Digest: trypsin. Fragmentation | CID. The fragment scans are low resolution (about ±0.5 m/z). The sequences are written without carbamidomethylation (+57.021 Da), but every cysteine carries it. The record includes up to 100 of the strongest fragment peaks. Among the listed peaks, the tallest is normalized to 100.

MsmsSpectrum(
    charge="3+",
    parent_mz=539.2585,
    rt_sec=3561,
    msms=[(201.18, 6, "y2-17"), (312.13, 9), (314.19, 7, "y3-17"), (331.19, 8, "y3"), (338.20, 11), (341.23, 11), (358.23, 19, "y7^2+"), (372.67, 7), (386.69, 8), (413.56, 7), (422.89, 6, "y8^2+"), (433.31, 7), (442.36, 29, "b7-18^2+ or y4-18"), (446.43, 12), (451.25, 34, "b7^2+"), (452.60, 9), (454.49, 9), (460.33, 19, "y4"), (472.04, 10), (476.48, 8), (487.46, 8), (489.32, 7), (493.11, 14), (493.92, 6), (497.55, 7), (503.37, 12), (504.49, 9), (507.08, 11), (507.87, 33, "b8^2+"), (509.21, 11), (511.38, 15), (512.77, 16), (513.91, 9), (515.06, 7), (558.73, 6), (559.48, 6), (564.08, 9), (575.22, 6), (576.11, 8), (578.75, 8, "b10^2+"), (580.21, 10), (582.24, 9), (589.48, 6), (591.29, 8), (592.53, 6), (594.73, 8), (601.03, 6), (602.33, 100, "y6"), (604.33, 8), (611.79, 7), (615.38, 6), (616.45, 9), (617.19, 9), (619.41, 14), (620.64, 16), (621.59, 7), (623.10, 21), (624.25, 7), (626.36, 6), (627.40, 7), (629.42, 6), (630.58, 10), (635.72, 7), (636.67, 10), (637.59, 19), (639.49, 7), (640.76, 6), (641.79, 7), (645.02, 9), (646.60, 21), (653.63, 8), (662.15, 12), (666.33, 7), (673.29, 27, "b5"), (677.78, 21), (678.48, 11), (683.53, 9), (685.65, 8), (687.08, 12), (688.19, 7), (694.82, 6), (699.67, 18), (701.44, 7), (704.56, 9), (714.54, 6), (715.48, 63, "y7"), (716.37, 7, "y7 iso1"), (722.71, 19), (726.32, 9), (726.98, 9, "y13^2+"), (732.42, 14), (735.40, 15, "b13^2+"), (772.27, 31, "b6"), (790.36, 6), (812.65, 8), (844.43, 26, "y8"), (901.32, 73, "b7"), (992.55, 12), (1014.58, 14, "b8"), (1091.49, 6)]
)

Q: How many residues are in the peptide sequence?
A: 14 residues long.

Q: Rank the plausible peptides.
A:
1) YEGYCVELAAEIAK	confident, 99%

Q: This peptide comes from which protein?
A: Glutamate receptor 1 (Gria1, P23818, Mus musculus), residues 435 to 448 (shared; other genes: 1).

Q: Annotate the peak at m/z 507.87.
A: It is b8^2+ at m/z 507.87: the first 8 residues (YEGYCVEL), charge 2+.

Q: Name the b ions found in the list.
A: b5, b6, b7, b8, b10 and b13.